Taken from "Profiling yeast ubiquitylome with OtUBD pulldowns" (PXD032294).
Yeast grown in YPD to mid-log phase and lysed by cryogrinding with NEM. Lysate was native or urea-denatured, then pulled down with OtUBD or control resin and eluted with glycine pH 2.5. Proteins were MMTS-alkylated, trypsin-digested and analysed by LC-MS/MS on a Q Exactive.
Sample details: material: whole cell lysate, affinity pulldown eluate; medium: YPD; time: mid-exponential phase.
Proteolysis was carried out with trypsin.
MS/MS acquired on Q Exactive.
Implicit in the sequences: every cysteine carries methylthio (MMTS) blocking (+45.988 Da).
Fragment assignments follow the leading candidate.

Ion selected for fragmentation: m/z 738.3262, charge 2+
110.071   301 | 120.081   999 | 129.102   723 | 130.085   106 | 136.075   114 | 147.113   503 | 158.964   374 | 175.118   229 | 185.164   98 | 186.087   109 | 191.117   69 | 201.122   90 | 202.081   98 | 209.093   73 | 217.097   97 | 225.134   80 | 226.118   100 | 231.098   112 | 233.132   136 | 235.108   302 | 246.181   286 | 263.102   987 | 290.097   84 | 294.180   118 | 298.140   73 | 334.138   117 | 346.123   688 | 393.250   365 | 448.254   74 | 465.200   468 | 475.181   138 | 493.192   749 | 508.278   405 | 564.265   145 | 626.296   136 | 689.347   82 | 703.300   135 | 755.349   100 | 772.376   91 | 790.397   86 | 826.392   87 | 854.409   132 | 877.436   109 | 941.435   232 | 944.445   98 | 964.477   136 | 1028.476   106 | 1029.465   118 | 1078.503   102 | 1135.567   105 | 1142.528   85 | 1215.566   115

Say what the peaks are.
mz,ion
147.113,y1 +K
294.180,y2 +F
626.296,y5 +NM(ox)A
854.409,y7 +DI
941.435,y8 +S
1028.476,y9 +S
1142.528,y10 +N
263.102,b2 +FD
334.138,b3 +A
129.102,y1-H2O
130.085,y1-NH3
448.254,y4-CH4SO
877.436,y8-CH4SO
964.477,y9-CH4SO
235.108,a2
290.097,int SSD
120.081,F immonium

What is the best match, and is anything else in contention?
FDANSSDINM(ox)AFK
Confidence: 99%

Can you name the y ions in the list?
y1, y2, y5, y7, y8, y9 and y10.

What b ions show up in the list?
b2 and b3.

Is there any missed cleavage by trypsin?
Count: 0.